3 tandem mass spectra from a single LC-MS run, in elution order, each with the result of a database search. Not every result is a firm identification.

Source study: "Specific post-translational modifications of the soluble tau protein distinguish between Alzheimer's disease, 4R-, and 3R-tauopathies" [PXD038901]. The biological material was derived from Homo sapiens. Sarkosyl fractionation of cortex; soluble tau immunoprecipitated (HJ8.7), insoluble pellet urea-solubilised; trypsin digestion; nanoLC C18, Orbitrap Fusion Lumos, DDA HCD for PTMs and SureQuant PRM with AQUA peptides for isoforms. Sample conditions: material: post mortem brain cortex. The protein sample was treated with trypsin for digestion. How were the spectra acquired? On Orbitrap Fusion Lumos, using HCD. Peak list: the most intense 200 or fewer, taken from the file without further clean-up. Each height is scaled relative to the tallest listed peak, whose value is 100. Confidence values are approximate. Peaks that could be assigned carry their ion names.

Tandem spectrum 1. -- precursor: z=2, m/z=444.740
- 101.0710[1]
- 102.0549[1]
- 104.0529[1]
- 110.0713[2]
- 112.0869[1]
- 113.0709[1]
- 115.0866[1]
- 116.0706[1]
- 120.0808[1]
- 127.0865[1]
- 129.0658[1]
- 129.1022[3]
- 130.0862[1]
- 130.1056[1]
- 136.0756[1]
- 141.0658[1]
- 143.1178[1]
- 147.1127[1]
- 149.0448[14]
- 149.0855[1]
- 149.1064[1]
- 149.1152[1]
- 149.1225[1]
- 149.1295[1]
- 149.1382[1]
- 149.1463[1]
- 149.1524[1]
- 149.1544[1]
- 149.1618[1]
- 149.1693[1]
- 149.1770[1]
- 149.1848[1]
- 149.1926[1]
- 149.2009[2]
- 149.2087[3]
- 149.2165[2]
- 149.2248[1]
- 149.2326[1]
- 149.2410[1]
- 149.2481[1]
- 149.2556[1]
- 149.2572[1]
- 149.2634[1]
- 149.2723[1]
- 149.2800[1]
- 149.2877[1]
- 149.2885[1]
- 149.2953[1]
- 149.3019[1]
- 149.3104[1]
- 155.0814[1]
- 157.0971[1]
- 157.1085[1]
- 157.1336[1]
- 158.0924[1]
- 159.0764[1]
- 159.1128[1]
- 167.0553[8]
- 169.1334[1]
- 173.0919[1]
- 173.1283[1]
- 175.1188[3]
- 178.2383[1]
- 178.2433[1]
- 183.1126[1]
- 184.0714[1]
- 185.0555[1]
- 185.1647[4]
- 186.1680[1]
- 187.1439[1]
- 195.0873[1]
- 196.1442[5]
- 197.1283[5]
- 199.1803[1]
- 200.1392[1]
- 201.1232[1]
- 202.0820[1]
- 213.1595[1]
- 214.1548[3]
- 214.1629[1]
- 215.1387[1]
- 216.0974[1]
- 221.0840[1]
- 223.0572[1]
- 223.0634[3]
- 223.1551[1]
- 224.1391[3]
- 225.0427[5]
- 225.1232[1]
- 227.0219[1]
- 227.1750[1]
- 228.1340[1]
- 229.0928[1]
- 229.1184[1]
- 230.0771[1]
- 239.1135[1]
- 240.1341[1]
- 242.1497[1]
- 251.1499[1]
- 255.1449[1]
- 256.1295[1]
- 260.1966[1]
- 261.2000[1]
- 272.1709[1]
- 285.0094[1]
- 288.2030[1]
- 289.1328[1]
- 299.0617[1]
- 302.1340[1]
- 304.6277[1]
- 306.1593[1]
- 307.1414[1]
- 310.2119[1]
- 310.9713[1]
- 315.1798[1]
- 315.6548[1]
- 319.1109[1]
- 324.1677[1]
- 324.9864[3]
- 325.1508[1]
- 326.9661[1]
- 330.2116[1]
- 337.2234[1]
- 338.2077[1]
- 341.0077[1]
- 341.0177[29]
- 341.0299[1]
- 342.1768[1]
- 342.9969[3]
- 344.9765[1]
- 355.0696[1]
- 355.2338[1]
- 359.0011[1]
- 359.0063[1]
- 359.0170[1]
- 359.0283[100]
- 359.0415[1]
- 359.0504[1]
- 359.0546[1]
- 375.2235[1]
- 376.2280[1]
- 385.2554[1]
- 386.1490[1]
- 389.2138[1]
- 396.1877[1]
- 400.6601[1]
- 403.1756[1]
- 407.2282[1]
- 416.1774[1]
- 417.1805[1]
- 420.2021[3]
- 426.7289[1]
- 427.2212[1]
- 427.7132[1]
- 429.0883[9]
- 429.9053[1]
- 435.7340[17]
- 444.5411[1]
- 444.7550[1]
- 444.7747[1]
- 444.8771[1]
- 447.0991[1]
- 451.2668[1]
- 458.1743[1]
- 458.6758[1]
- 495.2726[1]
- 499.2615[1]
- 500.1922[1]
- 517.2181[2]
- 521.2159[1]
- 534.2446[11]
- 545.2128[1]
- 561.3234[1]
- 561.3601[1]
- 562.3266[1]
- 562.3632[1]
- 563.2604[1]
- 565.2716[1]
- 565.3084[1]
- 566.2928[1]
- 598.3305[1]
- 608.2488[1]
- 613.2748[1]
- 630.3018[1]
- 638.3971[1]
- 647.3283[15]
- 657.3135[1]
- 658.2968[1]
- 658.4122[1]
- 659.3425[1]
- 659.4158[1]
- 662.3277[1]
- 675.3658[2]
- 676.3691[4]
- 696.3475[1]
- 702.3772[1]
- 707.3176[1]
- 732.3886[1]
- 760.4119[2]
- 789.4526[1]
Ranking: unassigned

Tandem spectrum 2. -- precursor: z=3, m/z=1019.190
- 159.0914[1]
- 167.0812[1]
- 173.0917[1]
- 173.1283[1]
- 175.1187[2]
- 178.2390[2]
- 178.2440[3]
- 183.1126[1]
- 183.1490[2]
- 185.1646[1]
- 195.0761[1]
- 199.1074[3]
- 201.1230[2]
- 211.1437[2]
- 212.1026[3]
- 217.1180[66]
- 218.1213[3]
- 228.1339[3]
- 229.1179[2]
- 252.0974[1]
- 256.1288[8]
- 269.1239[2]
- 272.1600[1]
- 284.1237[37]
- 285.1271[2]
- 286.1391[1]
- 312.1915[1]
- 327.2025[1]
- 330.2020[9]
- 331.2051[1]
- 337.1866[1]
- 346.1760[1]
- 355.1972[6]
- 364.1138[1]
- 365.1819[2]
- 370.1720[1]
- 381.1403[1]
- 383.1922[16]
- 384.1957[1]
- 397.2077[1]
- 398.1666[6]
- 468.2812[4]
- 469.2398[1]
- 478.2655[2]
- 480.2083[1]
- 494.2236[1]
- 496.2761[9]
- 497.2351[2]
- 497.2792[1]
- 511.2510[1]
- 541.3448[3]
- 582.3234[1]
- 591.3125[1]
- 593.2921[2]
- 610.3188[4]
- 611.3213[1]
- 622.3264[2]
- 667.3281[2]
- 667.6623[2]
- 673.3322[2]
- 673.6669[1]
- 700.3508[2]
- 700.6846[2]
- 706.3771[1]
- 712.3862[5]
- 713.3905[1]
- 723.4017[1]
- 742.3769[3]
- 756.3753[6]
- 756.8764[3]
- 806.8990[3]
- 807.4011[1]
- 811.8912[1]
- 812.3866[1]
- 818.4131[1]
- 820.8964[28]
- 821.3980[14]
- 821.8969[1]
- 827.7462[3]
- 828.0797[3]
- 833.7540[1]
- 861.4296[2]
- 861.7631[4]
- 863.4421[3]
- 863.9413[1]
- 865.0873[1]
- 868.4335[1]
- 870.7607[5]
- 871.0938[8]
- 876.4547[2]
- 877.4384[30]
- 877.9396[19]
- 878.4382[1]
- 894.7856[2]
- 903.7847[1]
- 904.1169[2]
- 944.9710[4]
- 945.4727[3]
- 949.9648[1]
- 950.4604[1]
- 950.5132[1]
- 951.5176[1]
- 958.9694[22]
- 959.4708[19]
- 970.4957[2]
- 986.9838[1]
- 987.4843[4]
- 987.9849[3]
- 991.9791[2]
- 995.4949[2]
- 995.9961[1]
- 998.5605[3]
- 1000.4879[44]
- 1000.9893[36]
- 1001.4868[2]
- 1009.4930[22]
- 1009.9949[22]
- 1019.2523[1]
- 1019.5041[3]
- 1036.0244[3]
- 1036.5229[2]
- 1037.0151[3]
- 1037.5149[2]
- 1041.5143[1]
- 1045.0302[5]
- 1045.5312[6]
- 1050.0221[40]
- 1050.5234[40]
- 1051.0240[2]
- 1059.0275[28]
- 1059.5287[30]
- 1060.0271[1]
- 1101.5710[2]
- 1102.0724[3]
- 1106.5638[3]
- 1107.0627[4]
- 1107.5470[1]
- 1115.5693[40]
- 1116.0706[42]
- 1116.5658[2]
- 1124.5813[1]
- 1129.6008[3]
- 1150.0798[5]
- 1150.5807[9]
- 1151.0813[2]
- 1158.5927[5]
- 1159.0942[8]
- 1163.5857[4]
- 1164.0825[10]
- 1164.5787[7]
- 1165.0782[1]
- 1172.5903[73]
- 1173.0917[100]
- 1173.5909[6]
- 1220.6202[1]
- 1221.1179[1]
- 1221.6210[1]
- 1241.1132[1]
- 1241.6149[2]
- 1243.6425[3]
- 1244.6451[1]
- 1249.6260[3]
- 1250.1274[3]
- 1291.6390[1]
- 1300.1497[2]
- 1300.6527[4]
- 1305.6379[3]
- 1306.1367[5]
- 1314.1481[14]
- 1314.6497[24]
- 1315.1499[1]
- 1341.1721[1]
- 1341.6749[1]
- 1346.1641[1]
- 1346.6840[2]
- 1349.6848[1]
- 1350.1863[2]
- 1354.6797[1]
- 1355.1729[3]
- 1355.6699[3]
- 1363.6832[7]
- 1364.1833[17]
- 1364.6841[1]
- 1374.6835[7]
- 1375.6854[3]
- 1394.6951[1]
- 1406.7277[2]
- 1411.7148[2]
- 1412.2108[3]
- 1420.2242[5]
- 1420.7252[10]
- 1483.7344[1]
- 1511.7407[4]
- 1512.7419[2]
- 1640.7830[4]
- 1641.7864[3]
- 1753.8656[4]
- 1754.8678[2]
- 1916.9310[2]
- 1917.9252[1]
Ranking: unidentified

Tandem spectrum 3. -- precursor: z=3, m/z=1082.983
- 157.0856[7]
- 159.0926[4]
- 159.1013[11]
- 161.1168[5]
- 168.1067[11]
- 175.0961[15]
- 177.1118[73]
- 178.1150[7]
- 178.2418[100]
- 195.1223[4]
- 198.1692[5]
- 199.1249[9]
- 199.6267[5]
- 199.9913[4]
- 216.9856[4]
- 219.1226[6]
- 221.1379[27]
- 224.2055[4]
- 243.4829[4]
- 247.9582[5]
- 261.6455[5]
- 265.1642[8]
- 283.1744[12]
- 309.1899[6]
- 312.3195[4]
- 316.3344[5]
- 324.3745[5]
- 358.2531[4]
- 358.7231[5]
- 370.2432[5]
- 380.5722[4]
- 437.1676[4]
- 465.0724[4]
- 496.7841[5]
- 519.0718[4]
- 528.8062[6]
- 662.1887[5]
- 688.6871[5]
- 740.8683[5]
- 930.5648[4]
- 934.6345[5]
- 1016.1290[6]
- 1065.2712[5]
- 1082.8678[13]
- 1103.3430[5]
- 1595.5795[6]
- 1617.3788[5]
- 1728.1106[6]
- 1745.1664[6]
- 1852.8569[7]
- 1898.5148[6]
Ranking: no peptide assigned